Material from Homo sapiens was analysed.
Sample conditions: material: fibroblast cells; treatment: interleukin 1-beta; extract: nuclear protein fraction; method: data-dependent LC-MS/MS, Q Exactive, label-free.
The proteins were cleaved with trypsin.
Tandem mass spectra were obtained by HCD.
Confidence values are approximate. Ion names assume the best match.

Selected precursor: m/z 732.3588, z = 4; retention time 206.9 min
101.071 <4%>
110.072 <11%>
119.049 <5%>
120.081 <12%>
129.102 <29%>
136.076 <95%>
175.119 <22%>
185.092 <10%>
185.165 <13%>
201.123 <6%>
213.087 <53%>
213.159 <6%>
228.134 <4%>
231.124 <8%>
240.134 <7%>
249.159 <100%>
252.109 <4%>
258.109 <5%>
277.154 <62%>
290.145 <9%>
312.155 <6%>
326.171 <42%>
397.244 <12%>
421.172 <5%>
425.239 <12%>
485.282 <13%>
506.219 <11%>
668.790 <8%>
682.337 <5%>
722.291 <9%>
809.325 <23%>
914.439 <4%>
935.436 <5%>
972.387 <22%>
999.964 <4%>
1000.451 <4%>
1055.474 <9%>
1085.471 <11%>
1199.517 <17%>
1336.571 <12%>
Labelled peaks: y1 (175.12); y2 (290.15); y4 (506.22); y6 (722.29); y7 (809.33); y8 (972.39); y9 (1085.47); y10 (1199.52); y11 (1336.57); y11 2+ (668.79); y15 2+ (935.44); b2 (277.15); y17-NH3 2+ (1055.47); a2 (249.16); internal PD-CO (185.09); internal LV-CO (185.17); internal PD (213.09); internal LV (213.16); internal VQ (228.13); internal HN (252.11); internal QE (258.11); internal VPD (312.16); internal PDL (326.17); internal QEY (421.17); internal LVPD (425.24); internal PDLVQE (682.34); Q immonium (101.07); H immonium (110.07); Y immonium (136.08)
Possible identities: {"YLVPDLVQEYIEKHNLYSSESEDR": 0.99}
Modified residues: none; Molecular formula: C130H196N32O45; Mass error: +1.0 ppm; Matched intensity: 85%; Backbone bonds with an ion: 11 of 23; Protein's organism: Homo sapiens; Precursor neutral mass: 2925.406 Da; Order taken from the database: Y1-L2, V3-E9, Y10-K13, S19-E20, S21-E22